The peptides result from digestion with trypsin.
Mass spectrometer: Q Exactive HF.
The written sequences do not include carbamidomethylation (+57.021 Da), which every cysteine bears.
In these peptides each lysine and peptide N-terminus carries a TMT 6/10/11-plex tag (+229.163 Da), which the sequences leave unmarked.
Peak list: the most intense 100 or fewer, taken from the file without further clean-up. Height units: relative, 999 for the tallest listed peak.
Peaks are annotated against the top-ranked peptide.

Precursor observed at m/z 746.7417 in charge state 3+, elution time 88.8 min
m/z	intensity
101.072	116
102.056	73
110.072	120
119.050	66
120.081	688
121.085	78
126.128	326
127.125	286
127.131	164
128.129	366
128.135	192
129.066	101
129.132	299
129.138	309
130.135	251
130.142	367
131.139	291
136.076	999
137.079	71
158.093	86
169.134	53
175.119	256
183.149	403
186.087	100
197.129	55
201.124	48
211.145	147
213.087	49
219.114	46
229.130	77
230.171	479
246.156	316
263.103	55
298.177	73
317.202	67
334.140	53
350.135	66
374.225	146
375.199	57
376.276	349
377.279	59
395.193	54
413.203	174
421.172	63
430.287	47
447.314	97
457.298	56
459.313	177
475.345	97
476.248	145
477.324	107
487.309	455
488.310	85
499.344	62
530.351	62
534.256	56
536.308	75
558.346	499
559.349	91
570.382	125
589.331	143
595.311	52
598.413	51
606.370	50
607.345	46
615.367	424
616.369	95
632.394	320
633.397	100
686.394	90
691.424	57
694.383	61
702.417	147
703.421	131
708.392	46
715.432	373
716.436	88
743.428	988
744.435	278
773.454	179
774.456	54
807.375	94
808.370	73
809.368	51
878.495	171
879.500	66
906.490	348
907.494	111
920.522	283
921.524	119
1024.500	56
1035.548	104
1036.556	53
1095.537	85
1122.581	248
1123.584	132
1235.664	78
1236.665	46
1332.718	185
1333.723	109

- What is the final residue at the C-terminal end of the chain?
  Arginine, i.e. R.

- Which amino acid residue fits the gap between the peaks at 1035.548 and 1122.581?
  The interval measures 87.033 and matches serine (S), residue mass 87.032.

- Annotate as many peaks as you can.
  Imm-Q at 101.072, Imm-E at 102.056, Imm-F at 120.081, Imm-F iso1 at 121.085, reporter at 126.128, reporter at 127.125, reporter at 127.131, reporter at 128.129, reporter at 128.135, int(AG) at 129.066, reporter at 129.132, reporter at 129.138, reporter at 130.135, reporter at 130.142, reporter at 131.139, Imm-Y at 136.076, Imm-Y iso1 at 137.079, y1-NH3 at 158.093, y1 at 175.119, int(PL-CO) at 183.149, int(GQ) at 186.087, int(LS) at 201.124, int(PL) at 211.145, int(FA) at 219.114, y2-NH3 at 229.130, tag ion at 230.171, y2 at 246.156, int(DF) at 263.103, int(PLS) at 298.177, b1 at 317.202, int(DFA) at 334.140, int(SDF) at 350.135, b2 at 374.225, y3 at 375.199, int(PLSD) at 413.203, int(SDFA) at 421.172, a3 at 459.313, y4 at 476.248, b3 at 487.309, b3 iso1 at 488.310, a4 at 530.351, b4 at 558.346, b4 iso1 at 559.349, y5 at 589.331, b5 at 615.367, b5 iso1 at 616.369, y6 at 702.417, y6 iso1 at 703.421, a6 at 715.432, a6 iso1 at 716.436, b6 at 743.428, b6 iso1 at 744.435, y7 at 773.454, y7 iso1 at 774.456, a7 at 878.495, a7 iso1 at 879.500, b7 at 906.490, b7 iso1 at 907.494, y8 at 920.522, y8 iso1 at 921.524, y9 at 1035.548, y9 iso1 at 1036.556, y10 at 1122.581, y10 iso1 at 1123.584, y11 at 1235.664, y11 iso1 at 1236.665, y12 at 1332.718, y12 iso1 at 1333.723

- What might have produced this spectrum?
  1. SGLAGQYPLSDFALLTEAR, probability 99%

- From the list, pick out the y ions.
  y1, y2, y3, y4, y5, y6, y7, y8, y9, y10, y11 and y12.